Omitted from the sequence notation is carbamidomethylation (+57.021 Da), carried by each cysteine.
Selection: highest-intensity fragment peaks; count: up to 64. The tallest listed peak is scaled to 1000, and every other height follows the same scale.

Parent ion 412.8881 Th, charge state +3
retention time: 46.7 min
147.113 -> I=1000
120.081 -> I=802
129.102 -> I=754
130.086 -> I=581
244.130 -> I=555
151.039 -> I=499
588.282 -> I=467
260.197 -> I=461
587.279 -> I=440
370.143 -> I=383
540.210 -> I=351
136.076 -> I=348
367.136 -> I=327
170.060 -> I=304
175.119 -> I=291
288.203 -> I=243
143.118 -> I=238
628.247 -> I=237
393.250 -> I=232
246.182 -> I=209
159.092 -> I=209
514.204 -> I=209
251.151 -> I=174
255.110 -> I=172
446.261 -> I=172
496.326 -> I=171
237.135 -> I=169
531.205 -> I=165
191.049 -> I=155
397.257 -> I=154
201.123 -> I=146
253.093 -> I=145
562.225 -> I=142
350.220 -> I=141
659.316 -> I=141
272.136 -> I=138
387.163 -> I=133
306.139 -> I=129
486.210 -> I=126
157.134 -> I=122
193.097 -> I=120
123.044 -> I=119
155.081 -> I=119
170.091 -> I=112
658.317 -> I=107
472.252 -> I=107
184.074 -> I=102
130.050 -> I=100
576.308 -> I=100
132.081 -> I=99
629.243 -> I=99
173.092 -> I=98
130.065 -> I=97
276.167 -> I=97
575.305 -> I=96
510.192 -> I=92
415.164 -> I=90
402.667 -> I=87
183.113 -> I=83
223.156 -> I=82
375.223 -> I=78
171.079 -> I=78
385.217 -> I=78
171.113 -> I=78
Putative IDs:
1. HDGGFNIVHLK - firm
Chemical formula: C56H85N17O15
Monoisotopic mass: 1235.6411 Da
Precursor mass error: +1.1 ppm
Cleavages seen: 8 of 10
Precursor neutral mass: 1235.642 Da
Fragment assignments:
* 147.113 = y1+
* 120.081 = F immonium
* 129.102 = y1-H2O+
* 130.086 = y1-NH3+
* 260.197 = y2+
* 367.136 = b4+
* 628.247 = b6+
* 514.204 = b5+
* 496.326 = y4+
* 397.257 = y3+
* 253.093 = b2+
* 350.220 = int. IVH
* 486.210 = a5+
* 184.074 = b4++

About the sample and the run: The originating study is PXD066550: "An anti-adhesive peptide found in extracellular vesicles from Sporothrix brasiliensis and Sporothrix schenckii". The sample originates from Sporothrix sp. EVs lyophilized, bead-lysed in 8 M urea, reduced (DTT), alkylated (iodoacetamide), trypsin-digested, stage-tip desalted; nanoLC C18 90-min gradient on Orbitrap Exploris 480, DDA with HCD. The digestion used trypsin. Spectra were recorded on Orbitrap Exploris 480 using HCD fragmentation.